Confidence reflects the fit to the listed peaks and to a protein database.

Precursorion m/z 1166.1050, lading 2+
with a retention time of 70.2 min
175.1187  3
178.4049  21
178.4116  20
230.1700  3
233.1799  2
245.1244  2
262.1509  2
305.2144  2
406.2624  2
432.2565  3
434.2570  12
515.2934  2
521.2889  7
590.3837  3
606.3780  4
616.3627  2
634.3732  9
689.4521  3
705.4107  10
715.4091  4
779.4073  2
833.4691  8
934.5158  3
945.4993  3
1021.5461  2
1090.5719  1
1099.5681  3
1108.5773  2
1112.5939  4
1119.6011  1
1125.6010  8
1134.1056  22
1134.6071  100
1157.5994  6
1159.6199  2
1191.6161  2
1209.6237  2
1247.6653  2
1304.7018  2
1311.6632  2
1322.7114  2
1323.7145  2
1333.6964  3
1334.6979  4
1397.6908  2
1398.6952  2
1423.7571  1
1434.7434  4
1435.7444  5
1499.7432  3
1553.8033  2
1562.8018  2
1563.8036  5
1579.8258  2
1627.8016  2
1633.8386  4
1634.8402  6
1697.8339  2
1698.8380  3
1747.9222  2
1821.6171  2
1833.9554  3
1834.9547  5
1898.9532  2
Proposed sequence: [TMTpro]-ESLAQTSSTITESLM[Oxidation]GISR
Probability correct: 0.99
Also possible: none
Calculated monoisotopic mass: 2330.1960 Da | Share of listed intensity explained: 47% | Bonds covered: 15 of 18 | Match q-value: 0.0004 | Source protein: Vesicle transport protein SEC20 (BNIP1, Q12981) | Neutral mass: 2330.195 Da | Order taken from the database: S13-M15, G16-I17
Peak labels: y1 = 175.1187 | y2 = 262.1509 | y4 = 432.2565 | y7 = 779.4073 | y13 = 1397.6908 | y16 = 1697.8339 | b1 = 434.2570 | b2 = 521.2889 | b3 = 634.3732 | b4 = 705.4107 | b5 = 833.4691 | b6 = 934.5158 | b7 = 1021.5461 | b8 = 1108.5773 | b9 = 1209.6237 | b10 = 1322.7114 | b11 = 1423.7571 | y2-NH3 = 245.1244 | y5-CH4SO = 515.2934 | y7-CH4SO = 715.4091 | y9-CH4SO = 945.4993 | y13-CH4SO = 1333.6964 | y14-CH4SO = 1434.7434 | y15-CH4SO = 1562.8018 | y16-CH4SO = 1633.8386 | y18-CH4SO = 1833.9554 | b3-H2O = 616.3627 | b8-H2O = 1090.5719 | b9-H2O = 1191.6161 | b10-H2O = 1304.7018 | a1 = 406.2624 | a3 = 606.3780 | parent-CH4SO++ = 1134.1056 | parent-NH3++ = 1157.5994 | tag ion = 305.2144 | b10 isotope = 1323.7145 | y13-CH4SO isotope = 1334.6979 | y13 isotope = 1398.6952 | y14-CH4SO isotope = 1435.7444 | y16-CH4SO isotope = 1634.8402 | y16 isotope = 1698.8380 | y18-CH4SO isotope = 1834.9547

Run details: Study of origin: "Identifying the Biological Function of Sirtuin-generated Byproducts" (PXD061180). The origin of the sample is Homo sapiens. Sample conditions: strain: HCT116; material: cell lysate; extract: soluble fraction after 48-58 °C heat gradient; multiplexed treatments: water control, O-acetyl-ADP-ribose, ADP-ribose, nicotinamide, NAD, AMP (1 mM each). The proteins underwent trypsin digestion. Acquired on Orbitrap Fusion Lumos with HCD.